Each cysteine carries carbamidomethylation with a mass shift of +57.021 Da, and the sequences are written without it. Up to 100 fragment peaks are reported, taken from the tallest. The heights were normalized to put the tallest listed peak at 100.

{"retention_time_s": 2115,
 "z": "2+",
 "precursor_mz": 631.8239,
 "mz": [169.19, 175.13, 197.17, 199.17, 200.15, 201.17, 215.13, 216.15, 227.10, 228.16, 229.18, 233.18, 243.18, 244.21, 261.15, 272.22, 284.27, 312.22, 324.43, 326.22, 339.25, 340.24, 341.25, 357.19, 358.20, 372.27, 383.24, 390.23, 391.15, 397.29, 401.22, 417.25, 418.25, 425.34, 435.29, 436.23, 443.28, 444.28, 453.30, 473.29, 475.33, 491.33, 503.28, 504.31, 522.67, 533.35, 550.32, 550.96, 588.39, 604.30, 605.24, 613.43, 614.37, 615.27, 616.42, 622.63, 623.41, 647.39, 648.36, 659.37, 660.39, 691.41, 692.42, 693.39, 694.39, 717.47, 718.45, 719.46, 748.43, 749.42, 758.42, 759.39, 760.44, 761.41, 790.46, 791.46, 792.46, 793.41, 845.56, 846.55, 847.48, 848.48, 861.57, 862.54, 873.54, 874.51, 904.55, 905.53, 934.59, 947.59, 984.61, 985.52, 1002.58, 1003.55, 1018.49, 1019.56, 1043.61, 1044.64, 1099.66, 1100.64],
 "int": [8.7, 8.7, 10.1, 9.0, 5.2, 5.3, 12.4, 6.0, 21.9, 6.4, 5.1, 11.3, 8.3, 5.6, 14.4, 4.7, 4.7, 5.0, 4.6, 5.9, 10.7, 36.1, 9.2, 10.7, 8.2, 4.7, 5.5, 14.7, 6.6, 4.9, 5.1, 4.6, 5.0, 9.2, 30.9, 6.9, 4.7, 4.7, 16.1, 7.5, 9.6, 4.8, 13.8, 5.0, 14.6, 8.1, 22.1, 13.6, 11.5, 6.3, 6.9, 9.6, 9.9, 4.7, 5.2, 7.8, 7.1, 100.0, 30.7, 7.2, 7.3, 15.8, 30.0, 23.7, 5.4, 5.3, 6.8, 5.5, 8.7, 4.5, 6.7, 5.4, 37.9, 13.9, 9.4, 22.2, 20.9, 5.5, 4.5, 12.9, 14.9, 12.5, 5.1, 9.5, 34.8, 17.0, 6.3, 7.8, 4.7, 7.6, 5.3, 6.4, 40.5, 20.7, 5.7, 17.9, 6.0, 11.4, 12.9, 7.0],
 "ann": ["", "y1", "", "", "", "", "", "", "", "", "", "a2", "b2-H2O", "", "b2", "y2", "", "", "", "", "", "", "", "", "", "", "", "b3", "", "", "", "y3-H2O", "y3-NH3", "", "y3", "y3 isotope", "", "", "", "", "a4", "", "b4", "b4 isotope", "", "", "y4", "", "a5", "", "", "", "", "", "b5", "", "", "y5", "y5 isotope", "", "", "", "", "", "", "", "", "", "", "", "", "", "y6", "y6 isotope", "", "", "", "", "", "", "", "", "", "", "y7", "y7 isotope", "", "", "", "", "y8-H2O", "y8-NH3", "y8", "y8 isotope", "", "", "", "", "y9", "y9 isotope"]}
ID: YPELLPDYPR (near certain, 99%)
Mods: none; Molecular formula: C60H87N13O17; Bonds covered: 9 of 9; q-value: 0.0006; Observed mass: 1261.633 Da; Residues whose order the peaks leave open: none

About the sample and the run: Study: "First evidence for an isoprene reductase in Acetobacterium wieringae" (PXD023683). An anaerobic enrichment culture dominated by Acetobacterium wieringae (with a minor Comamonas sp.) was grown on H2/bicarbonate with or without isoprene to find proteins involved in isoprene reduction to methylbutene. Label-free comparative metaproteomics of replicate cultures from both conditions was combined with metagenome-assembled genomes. The sample: organism: enrichment culture (Acetobacterium wieringae and Comamonas sp.); material: cells; medium: H2/bicarbonate minimal medium; treatment: isoprene; time: 10 days. Digestion protease: trypsin. The fragmentation method was HCD, and the measurements were made on Orbitrap Fusion Lumos. Fragment masses are of low resolution, good to about 0.5 m/z.